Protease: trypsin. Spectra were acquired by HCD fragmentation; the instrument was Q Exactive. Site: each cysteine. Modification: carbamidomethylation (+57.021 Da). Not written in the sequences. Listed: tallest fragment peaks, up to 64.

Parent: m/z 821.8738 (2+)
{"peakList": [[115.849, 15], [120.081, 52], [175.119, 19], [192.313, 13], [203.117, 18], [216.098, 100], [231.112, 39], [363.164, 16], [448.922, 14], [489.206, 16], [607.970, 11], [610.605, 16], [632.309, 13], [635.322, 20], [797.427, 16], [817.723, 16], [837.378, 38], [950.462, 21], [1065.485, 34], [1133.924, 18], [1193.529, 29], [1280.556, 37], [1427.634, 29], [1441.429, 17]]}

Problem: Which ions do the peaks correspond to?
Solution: 175.12 [y1 +R], 635.32 [y5], 837.38 [y7 +SD], 950.46 [y8 +L], 1065.49 [y9 +D], 1193.53 [y11 +GA], 1280.56 [y12 +S], 1427.63 [y13 +F], 216.10 [b2 +TN], 363.16 [b3 +F], 489.21 [b5-H2O], 120.08 [imm F]

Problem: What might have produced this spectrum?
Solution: TNFSGADLSDTLMDR, probability 99%

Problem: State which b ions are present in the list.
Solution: b2 and b3.

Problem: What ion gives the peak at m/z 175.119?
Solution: You are looking at y1 at m/z 175.119, which corresponds to the last residue (R), charge 1+.